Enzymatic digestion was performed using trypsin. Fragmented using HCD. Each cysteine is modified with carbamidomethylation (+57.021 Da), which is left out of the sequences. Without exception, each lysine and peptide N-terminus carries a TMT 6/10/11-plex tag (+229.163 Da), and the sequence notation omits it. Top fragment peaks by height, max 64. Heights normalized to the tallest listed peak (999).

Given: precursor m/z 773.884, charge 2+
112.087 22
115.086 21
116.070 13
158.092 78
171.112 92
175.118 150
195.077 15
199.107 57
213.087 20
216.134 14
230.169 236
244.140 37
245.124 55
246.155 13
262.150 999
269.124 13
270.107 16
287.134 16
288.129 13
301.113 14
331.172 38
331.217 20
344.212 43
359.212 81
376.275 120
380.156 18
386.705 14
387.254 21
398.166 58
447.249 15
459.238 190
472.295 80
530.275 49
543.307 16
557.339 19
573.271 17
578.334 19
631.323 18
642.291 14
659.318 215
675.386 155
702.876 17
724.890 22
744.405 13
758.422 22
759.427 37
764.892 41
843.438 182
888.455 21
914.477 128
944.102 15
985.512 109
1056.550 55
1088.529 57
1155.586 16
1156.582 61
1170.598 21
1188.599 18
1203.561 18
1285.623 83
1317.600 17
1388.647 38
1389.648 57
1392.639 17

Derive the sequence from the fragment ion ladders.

Precursor neutral mass is 1545.753 Da (m/z 773.884, charge state 2+).

The y series goes from the C-terminus, and its starting value is water plus a proton (19.018):
y1 175.118: +156.100 = R
y2 262.150: +87.032 = S
y(n) 888.455: +626.305 = a stretch that the mass alone does not identify
y(n) 1088.529: +200.074 = a gap, perhaps A + E
y(n) 1203.561: +115.032 = D
Step from the last y ion to MH+: 343.20 = N with the terminal +229.16

b series | from N-terminus | start H+ (1.007):
b1 344.212: +343.205 = N with the terminal +229.16
b2 459.238: +115.026 = D
b3 530.275: +71.037 = A
b4 659.318: +129.043 = E
b6 843.438: +184.120 = a gap, perhaps A + L/I
b7 914.477: +71.039 = A
b8 985.512: +71.035 = A
b9 1056.550: +71.038 = A
b(n) 1170.598: +114.048 = maybe N, or G + G
b(n) 1285.623: +115.025 = maybe D
Delta mass, final b ion to full peptide (MH+ minus water): 243.13 = a gap, perhaps R + S

From these steps alone: NDAE<gap 184.120>AAA<gap 114.048><gap 115.025>SR.

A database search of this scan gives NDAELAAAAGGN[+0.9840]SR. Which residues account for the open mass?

184.120 Da is LA, whose residues add up to 184.121.
114.048 Da is GG, whose residues add up to 114.043.
115.025 Da is N[+0.9840], whose residues add up to 115.027.
The whole peptide comes to 1545.759 Da, against 1545.753 measured.

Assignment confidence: confident, 99%
Fragment assignments:
112.09 → Imm-R-NH3
158.09 → y1-NH3
175.12 → y1
230.17 → cleaved tag
244.14 → y2-H2O
245.12 → y2-NH3
262.15 → y2
301.11 → int AGGN[+0.9840]
344.21 → b1
459.24 → b2
530.28 → b3
631.32 → a4
642.29 → b4-NH3
659.32 → b4
843.44 → b6
888.46 → y10
914.48 → b7
985.51 → b8
1056.55 → b9
1088.53 → y12
1170.60 → b11
1203.56 → y13
1285.62 → b12